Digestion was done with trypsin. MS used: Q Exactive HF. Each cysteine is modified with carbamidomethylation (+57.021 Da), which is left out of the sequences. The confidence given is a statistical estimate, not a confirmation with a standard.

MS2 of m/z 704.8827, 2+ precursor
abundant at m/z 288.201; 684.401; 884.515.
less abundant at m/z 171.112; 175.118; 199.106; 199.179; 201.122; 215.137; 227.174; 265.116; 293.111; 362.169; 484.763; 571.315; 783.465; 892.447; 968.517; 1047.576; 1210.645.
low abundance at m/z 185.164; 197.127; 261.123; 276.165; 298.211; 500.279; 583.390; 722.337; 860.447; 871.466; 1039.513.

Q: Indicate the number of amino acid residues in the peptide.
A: 12 residues.

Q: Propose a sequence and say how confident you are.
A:
* TPYYTVIAPDLR	0.90

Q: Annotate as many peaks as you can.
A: 288.201 -> y2+, 884.515 -> y8+, 684.401 -> y6+, 175.118 -> y1+, 1047.576 -> y9+, 783.465 -> y7+, 362.169 -> b3+, 571.315 -> y5+, 1210.645 -> y10+, 171.112 -> a2+, 201.122 -> internal TV, 265.116 -> internal YT, 199.106 -> b2+, 261.123 -> internal PY, 500.279 -> y4+

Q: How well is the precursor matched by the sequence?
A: Theory gives m/z 704.8772; the error is then +7.8 ppm.

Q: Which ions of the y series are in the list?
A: y1, y2, y4, y5, y6, y7, y8, y9 and y10.

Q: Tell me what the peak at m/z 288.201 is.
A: The signal at m/z 288.201 is annotated y2+: the last 2 residues (LR), charge 1+.